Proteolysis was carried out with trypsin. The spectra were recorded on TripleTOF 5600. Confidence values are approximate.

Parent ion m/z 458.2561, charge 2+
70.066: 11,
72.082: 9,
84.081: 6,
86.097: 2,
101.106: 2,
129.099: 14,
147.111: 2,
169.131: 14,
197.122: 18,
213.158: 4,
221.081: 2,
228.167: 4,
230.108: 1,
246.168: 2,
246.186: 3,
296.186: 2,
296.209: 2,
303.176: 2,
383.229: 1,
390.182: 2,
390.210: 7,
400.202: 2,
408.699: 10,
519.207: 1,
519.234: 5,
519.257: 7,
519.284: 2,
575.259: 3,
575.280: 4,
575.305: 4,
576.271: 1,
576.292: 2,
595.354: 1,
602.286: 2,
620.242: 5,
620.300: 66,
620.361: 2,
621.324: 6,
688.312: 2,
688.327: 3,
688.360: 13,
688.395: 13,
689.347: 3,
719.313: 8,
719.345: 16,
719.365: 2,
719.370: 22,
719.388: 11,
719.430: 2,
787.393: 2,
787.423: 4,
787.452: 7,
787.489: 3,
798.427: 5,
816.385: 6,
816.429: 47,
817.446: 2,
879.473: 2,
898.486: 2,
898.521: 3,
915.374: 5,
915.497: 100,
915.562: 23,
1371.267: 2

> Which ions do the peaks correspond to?
303.176 = y3 +AGR, 390.210 = y4 +S, 519.257 = y5 +E, 620.300 = y6 +T, 719.370 = y7 +V, 816.429 = y8 +P, 408.699 = y8++, 197.122 = b2 +VP, 296.186 = b3 +V, 602.286 = y6-H2O, 798.427 = y8-H2O, 400.202 = y8-NH3++, 169.131 = a2, 915.497 = prec, 70.066 = imm. P, 72.082 = imm. V, 817.446 = y8 isotope

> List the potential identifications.
VPVTESAGR
Est. probability: 0.99

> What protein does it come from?
Peptide chain release factor 1 (prfA, B3WDK7, Lacticaseibacillus casei), residues 189 to 197; number of other genes with the same peptide: 1.